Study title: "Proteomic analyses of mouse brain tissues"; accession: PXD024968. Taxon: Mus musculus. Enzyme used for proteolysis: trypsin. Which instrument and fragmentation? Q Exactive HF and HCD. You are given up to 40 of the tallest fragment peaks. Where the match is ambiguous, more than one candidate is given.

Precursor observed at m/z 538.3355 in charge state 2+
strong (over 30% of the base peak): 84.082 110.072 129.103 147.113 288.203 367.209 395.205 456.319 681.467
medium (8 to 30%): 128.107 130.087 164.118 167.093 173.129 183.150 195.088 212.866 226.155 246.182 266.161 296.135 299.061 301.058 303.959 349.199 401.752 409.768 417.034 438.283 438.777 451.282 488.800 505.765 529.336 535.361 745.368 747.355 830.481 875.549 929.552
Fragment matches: y1 +K = 147.113 | y2 +V = 246.182 | y4 +PI = 456.319 | y6 +PK = 681.467 | y7++ +H = 409.768 | y8 +G = 875.549 | y9++ +T = 488.800 | b4 = 395.205 | b9 = 929.552 | y1-H2O = 129.103 | y1-NH3 = 130.087 | a2 = 173.129 | a4 = 367.209 | parent-H2O++ = 529.336 | GH-CO internal = 167.093 | GH internal = 195.088 | PK internal = 226.155 | TGH internal = 296.135 | PKPIV internal = 535.361 | immonium K-NH3 = 84.082 | immonium H = 110.072
Best match: VTGHPKPIVK - 99%
Elemental formula: C50H86N14O12; Intensity explained: 72%; Backbone bonds with an ion: 7 of 9; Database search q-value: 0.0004; Protein match: Titin (Ttn, A2ASS6); Residues: 32740-32749